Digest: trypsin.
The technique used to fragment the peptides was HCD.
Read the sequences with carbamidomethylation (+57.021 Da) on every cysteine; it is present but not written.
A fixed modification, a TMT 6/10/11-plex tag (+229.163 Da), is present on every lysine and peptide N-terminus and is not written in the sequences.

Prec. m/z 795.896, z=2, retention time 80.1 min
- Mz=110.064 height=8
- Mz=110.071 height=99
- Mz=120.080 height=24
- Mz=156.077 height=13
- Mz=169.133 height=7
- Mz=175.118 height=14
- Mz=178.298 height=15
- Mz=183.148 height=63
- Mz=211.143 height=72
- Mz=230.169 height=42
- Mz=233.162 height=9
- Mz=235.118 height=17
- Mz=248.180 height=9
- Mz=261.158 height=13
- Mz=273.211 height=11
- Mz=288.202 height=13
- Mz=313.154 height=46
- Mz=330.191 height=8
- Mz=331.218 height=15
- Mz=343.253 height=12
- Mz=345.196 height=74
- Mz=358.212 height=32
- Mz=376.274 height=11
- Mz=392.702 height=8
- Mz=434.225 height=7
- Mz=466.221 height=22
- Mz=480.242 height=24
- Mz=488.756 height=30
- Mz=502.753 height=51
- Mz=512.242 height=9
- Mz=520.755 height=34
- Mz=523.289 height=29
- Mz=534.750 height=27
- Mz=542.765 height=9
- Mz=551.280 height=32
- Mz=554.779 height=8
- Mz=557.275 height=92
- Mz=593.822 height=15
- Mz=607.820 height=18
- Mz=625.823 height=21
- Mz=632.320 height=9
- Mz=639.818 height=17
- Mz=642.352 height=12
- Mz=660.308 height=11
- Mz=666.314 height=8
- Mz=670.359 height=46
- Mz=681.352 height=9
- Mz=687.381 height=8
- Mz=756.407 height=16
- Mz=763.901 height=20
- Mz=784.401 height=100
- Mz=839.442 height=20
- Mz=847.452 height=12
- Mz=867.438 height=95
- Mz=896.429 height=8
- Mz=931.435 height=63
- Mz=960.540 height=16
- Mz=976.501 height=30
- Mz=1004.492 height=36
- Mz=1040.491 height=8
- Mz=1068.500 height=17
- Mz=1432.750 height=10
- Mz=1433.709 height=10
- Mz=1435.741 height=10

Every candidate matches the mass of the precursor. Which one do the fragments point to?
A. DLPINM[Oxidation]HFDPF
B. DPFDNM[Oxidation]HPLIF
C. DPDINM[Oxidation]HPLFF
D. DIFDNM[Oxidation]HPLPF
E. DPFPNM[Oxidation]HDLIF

C = DPDINM[Oxidation]HPLFF.

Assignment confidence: almost certain
Peak identities:
* 313.154 = y2
* 523.289 = y4
* 345.196 = b1
* 557.275 = b3
* 670.359 = b4
* 784.401 = b5
* 931.435 = b6
* 1068.500 = b7
* 534.750 = b7(2+)
* 639.818 = b9(2+)
* 867.438 = b6-CH4SO
* 1004.492 = b7-CH4SO
* 756.407 = a5
* 358.212 = PLF internal
* 110.071 = Imm-H
* 120.080 = Imm-F
* 230.169 = cleaved tag